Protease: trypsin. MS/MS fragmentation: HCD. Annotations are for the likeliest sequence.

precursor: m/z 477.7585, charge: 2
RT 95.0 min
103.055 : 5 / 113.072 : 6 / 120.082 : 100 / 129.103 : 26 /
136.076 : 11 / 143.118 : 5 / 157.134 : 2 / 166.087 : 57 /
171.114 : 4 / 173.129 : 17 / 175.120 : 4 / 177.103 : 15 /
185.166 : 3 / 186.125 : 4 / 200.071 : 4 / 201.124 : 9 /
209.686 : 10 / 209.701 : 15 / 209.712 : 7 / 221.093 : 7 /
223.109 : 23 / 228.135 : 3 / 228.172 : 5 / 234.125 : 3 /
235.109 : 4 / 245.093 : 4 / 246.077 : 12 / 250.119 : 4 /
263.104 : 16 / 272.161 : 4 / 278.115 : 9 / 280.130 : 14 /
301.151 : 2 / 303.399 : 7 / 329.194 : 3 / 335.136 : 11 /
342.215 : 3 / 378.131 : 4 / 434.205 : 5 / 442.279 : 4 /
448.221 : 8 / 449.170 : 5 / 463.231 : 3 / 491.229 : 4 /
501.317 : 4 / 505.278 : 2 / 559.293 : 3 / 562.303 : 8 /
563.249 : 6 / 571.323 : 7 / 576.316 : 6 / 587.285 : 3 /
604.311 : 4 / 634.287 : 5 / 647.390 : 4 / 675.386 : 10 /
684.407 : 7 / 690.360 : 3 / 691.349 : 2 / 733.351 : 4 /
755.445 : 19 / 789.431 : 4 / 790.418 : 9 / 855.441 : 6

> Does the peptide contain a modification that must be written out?
None.

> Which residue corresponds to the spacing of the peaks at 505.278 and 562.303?
The observed gap, 57.025, agrees with the residue mass of glycine (G), 57.021.

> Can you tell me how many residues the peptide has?
It contains 8 residues.

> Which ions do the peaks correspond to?
y1 +F at 166.087, y2 +N at 280.130, y7 at 855.441, b2 +VK at 228.172, b3 +N at 342.215, b4 +Y at 505.278, b5 +G at 562.303, b6 +I at 675.386, b7 +N at 789.431, y2-17 at 263.104, b6-18^2+ at 329.194, a6 at 647.390, int(GI-28) at 143.118, int(GI) at 171.114, int(YG) at 221.093, int(IN) at 228.135, int(NY-28) at 250.119, int(NY) at 278.115, int(NYG) at 335.136, int(NYGI) at 448.221, int(KNYG) at 463.231, imm(F) at 120.082, imm(Y) at 136.076

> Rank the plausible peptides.
* VKNYGINF (confident, 99%)

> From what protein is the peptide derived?
NADH dehydrogenase [ubiquinone] iron-sulfur protein 4, mitochondrial (ND-18, Q9VWI0), residues 165 to 172.